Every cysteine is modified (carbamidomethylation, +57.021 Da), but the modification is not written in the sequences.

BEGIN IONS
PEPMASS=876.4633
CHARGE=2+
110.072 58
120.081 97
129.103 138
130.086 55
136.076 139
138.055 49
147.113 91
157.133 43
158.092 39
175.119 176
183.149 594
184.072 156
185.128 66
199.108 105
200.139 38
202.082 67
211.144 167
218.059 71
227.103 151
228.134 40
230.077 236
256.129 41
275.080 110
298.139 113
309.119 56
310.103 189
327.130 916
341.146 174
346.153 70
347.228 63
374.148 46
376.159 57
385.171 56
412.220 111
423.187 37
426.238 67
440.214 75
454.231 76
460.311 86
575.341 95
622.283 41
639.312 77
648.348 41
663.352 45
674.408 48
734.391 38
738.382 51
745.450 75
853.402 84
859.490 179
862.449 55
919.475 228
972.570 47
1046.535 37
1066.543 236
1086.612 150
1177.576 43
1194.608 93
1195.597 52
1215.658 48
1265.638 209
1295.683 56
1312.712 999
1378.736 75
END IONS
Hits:
1. NDPIPENINAVDLSLK: secure, 99%
Mods: none
Chemical formula: C76H126N20O27
Share of listed intensity explained: 66%
Cleavages seen: 13 of 15
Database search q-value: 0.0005
Precursor neutral mass: 1750.912 Da
Fragment annotation:
1312.712: y12
327.130: b3
183.149: internal-PI-CO
230.077: b2
310.103: b3-NH3
859.490: y8
341.146: internal-PEN
211.144: internal-PI
227.103: internal-PE
1086.612: y10
129.103: y1-H2O
412.220: a4
199.108: internal-PE-CO
575.341: y5
147.113: y1
460.311: y4
639.312: internal-PENINA
454.231: internal-IPEN
745.450: y7
440.214: b4
202.082: a2
347.228: y3
1295.683: y12-NH3
309.119: b3-H2O
130.086: y1-NH3
1215.658: y11
674.408: y6
972.570: y9
1177.576: b11
648.348: y12-NH3^2
228.134: internal-NI
200.139: internal-NI-CO
423.187: b4-NH3

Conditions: The study's record names Spodoptera frugiperda and Trichoplusia ni. Experimental condition: strain: Sf21; material: cells; extract: tryptic peptides, high pH reversed-phase prefractionated; method: MaxQuant Andromeda peak list, HCD FTMS. The digesting enzyme was trypsin. These are deconvoluted peaks, so an ion of higher charge, the precursor included, can appear at its 1+ m/z.